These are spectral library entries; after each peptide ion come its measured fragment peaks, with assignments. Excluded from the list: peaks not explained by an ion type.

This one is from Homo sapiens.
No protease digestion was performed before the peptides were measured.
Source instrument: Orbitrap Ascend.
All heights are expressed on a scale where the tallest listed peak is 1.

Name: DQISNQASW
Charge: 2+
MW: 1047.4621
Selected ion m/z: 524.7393
• 159.092/0.381 <W immonium>
• 187.086/0.068 <y1-18>
• 205.097/1.000 <y1>
• 216.098/0.075 <a2>
• 226.083/0.278 <b2-18>
• 227.066/0.178 <b2-17>
• 244.093/0.994 <b2>
• 274.119/0.067 <y2-18>
• 292.129/0.973 <y2>
• 330.141/0.128 <int. SNQ>
• 345.157/0.071 <y3-18>
• 357.177/0.251 <b3>
• 401.177/0.194 <int. SNQA>
• 426.200/0.066 <b4-18>
• 444.209/0.081 <b4>
• 558.251/0.082 <b5>
• 669.287/0.076 <b6-17>
• 674.290/0.103 <y6-18>
• 686.311/0.302 <b6>
• 739.341/0.104 <b7-18>
• 740.317/0.103 <b7-17>
• 757.348/0.294 <b7>
• 787.375/0.068 <y7-18>
• 827.358/0.180 <b8-17>
• 844.378/0.086 <b8>
Estimated confidence: 99%

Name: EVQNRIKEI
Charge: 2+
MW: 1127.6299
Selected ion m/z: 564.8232
• 132.102/0.024 <y1>
• 201.124/0.161 <a2>
• 211.108/0.039 <b2-18>
• 243.134/0.163 <y2-18>
• 339.167/0.025 <b3-18>
• 389.241/0.059 <y3>
• 426.234/0.060 <b7-17(2+)>
• 500.300/0.027 <y8(2+)>
• 627.323/0.058 <b5>
• 722.395/0.088 <b6-18>
• 723.375/0.027 <b6-17>
• 740.408/0.121 <b6>
• 772.466/0.086 <y6>
• 850.489/0.055 <b7-18>
• 851.480/0.057 <b7-17>
• 868.500/0.174 <b7>
• 882.517/0.078 <y7-18>
• 900.532/0.233 <y7>
• 979.529/0.339 <b8-18>
• 997.543/0.419 <b8>
• 1128.647/1.000 <p>
Estimated confidence: 99%

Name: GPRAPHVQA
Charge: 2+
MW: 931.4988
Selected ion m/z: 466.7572
• 110.071/0.023 <H immonium>
• 155.082/0.015 <b2>
• 200.103/0.165 <y2-18>
• 201.087/0.128 <y2-17>
• 218.114/0.056 <y2>
• 300.156/0.014 <y3-17>
• 311.182/0.023 <b3>
• 317.183/0.017 <y3>
• 354.223/0.011 <a4>
• 382.220/0.020 <b4>
• 457.751/0.027 <p-18(2+)>
• 551.294/0.014 <y5>
• 588.338/0.317 <a6>
• 616.332/1.000 <b6>
• 687.406/0.379 <a7>
• 715.401/0.642 <b7>
• 815.464/0.067 <a8>
• 843.459/0.271 <b8>
• 932.507/0.630 <p>
Estimated confidence: 99%

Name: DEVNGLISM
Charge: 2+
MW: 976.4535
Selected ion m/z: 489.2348
• 150.058/0.599 <y1>
• 217.082/0.247 <a2>
• 219.080/0.087 <y2-18>
• 237.091/1.000 <y2>
• 245.077/0.257 <b2>
• 344.146/0.065 <b3>
• 350.174/0.045 <y3>
• 497.201/0.031 <b5-18>
• 498.184/0.051 <b5-17>
• 515.210/0.157 <b5>
• 600.297/0.156 <a6>
• 610.284/0.044 <b6-18>
• 611.267/0.136 <b6-17>
• 628.295/0.181 <b6>
• 724.355/0.028 <b7-17>
• 741.379/0.043 <b7>
Estimated confidence: 99%

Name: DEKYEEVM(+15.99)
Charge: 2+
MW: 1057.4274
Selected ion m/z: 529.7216
• 136.076/0.258 <Y immonium>
• 166.053/1.000 <y1>
• 217.082/0.232 <a2>
• 245.077/0.066 <b2>
• 265.122/0.191 <y2>
• 497.724/0.082 <p-64(2+)>
• 536.237/0.082 <b4>
• 750.374/0.078 <y6-64>
• 794.329/0.185 <b6>
• 814.371/0.362 <y6>
• 893.392/0.374 <b7>
Estimated confidence: 95%

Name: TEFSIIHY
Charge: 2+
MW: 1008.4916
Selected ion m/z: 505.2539
• 110.071/0.132 <H immonium>
• 120.081/0.202 <F immonium>
• 136.076/0.052 <Y immonium>
• 173.129/0.046 <int. SI-28>
• 182.081/0.029 <y1>
• 183.113/0.031 <int. SI-18>
• 201.123/0.078 <int. SI>
• 203.103/1.000 <a2>
• 207.113/0.025 <int. FS-28>
• 213.087/0.039 <b2-18>
• 223.156/0.019 <int. IH-28>
• 231.098/0.577 <b2>
• 235.108/0.033 <int. FS>
• 251.151/0.091 <int. IH>
• 301.129/0.054 <y2-18>
• 319.140/0.604 <y2>
• 364.234/0.038 <int. IIH>
• 378.166/0.020 <b3>
• 432.224/0.195 <y3>
• 447.187/0.016 <b4-18>
• 451.269/0.061 <int. SIIH>
• 461.275/0.026 <int. FSII>
• 496.249/0.016 <p-18(2+)>
• 545.309/0.087 <y4>
• 614.330/0.016 <y5-18>
• 632.341/0.321 <y5>
• 761.398/0.069 <y6-18>
• 779.408/0.980 <y6>
• 890.437/0.028 <y7-18>
• 908.453/0.081 <y7>
Estimated confidence: 99%